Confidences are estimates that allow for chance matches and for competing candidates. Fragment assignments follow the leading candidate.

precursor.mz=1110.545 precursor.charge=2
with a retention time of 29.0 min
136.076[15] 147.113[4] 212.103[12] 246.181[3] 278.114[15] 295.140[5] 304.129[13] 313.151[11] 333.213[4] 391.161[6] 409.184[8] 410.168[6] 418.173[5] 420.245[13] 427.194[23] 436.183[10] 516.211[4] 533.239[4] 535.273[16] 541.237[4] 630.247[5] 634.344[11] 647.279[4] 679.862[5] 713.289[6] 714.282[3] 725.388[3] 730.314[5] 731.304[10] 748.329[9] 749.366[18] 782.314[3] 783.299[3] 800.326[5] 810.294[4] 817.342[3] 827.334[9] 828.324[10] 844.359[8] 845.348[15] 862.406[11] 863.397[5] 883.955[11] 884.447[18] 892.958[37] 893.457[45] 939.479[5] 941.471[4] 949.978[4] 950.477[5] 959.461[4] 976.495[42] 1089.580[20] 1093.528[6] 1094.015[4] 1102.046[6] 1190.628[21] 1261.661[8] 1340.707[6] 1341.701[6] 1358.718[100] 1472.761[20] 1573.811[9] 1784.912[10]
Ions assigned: 147.11: y1 | 246.18: y2 | 333.21: y3 | 420.25: y4 | 535.27: y5 | 634.34: y6 | 749.37: y7 | 976.50: y9 | 1089.58: y10 | 1190.63: y11 | 1261.66: y12 | 1358.72: y13 | 679.86: y13(2+) | 1472.76: y14 | 1573.81: y15 | 1784.91: y17 | 892.96: y17(2+) | 949.98: y18(2+) | 436.18: b4 | 533.24: b5 | 647.28: b6 | 748.33: b7 | 959.46: y9-NH3 | 1340.71: y13-H2O | 1341.70: y13-NH3 | 883.96: y17-H2O(2+) | 884.45: y17-NH3(2+) | 941.47: y18-NH3(2+) | 304.13: b3-H2O | 418.17: b4-H2O | 516.21: b5-NH3 | 630.25: b6-NH3 | 730.31: b7-H2O | 731.30: b7-NH3 | 844.36: b8-H2O | 845.35: b8-NH3 | 212.10: internal NP | 278.11: internal YN | 295.14: internal PNT-H2O | 313.15: internal PNT | 427.19: internal NPNT | 136.08: imm Y | 893.46: y17(2+) 13C | 950.48: y18(2+) 13C
Plausible peptides:
* GTYNPNTNPATINLDVDSSVK (confidence 0.99)
Share of listed intensity explained: 85% | Cleavages seen: 17 of 20 | From protein: Small ribosomal subunit protein bS16 (rpsP, F0RAW8) | Location: 38-58 | Taxon: Cellulophaga lytica | Measured neutral mass: 2219.075 Da | Residues whose order the peaks leave open: G1-Y3, N13-L14

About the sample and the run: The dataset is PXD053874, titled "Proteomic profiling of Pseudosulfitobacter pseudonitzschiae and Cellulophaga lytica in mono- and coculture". The study covers Cellulophaga lytica and Pseudosulfitobacter pseudonitzschiae. The sample: material: cells from agar colonies; medium: RMAR agar (1.2% agar). The proteins underwent trypsin digestion. Which instrument and fragmentation? Orbitrap Exploris 480 and HCD.